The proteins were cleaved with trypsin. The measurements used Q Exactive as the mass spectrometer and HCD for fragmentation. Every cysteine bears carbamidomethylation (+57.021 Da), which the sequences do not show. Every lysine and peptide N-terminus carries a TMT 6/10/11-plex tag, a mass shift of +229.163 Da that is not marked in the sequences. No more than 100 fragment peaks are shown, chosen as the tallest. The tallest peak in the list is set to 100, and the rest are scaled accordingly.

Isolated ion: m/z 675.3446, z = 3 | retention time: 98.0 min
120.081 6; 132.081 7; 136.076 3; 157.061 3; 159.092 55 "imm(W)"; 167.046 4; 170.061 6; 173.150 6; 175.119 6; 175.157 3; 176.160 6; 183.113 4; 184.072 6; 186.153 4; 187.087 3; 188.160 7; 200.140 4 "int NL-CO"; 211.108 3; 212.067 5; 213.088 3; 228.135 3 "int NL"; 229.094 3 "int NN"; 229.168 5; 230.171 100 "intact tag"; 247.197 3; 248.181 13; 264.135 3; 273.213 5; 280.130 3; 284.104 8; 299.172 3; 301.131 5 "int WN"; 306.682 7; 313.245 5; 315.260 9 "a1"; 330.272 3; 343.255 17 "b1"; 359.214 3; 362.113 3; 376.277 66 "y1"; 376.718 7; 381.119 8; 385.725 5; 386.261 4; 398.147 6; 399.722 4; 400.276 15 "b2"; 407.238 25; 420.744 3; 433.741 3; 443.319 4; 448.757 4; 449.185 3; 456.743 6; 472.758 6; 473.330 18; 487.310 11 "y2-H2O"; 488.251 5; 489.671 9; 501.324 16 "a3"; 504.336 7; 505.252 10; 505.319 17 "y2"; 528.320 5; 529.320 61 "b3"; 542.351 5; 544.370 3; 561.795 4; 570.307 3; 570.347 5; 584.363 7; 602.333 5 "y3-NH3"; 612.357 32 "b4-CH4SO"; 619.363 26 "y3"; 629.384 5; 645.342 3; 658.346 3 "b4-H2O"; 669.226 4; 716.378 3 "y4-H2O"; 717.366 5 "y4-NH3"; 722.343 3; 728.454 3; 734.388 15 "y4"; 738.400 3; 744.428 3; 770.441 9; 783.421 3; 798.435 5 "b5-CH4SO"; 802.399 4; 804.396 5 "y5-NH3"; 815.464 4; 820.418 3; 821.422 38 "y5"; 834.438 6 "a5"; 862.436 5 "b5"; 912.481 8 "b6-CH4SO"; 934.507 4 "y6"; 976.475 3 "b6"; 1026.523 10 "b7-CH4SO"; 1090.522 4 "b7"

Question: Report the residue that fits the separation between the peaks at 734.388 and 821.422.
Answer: The two peaks differ by 87.034; this matches serine (S), residue mass 87.032.

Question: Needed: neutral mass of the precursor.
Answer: 2023.012 Da, where the mass equals 3 times (m/z − 1.00728).

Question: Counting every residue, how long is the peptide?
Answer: Its length is 13 residues.

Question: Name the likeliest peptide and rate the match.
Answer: LGEM[Oxidation]WNNLSDNEK (prob. 0.98)